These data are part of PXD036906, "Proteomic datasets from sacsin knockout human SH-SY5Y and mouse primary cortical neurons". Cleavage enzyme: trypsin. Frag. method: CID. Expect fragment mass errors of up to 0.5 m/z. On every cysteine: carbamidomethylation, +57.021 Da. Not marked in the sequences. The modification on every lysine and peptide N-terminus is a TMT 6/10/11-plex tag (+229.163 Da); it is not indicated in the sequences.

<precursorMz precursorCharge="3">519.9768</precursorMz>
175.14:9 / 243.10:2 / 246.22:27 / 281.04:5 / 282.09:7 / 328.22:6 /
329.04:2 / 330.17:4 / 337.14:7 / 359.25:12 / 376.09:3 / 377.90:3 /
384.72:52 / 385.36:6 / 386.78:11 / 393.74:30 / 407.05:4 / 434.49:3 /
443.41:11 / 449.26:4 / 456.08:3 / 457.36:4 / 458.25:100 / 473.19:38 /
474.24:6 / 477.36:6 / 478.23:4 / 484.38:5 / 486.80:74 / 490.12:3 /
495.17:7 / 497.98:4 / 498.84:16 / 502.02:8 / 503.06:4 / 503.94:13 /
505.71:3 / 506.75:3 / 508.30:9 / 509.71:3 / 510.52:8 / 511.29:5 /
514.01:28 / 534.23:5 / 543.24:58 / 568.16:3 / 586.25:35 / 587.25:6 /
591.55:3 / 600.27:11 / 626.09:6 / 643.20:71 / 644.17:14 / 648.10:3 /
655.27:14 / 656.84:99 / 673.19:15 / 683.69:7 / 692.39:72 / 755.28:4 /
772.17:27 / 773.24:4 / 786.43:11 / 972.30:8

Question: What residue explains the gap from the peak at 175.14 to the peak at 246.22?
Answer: A difference of 71.08 is observed; it matches alanine (A), residue mass 71.04.

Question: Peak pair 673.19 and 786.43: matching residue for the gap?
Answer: Spacing 113.24 -> leucine or isoleucine (L/I), residue mass 113.08.

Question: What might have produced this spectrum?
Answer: VASVSLEGLNLAR
Confidence in the match: firm, 99%

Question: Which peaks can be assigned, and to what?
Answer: b7 2+ = 458.25; b11 2+ = 656.84; y9 2+ or b8 2+ = 486.80; b12 2+ = 692.39; y6 = 643.20; b9 2+ = 543.24; b6-H2O 2+ = 384.72; y4 = 473.19; y5 or b4 = 586.25; b6 2+ = 393.74; parent-H2O 3+ = 514.01; y7 = 772.17; y2 = 246.22; b5 = 673.19; b5-H2O = 655.27; y6 13C = 644.17; y3 = 359.25; y8 2+ = 443.41; y7 2+ = 386.78; b10 2+ = 600.27; b6 = 786.43; y1 = 175.14; y9 or b8 = 972.30; y4 13C = 474.24; y7 13C = 773.24

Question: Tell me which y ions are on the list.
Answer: y1, y2, y3, y4, y6, y7 and y8.

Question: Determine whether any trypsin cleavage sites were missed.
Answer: None were missed.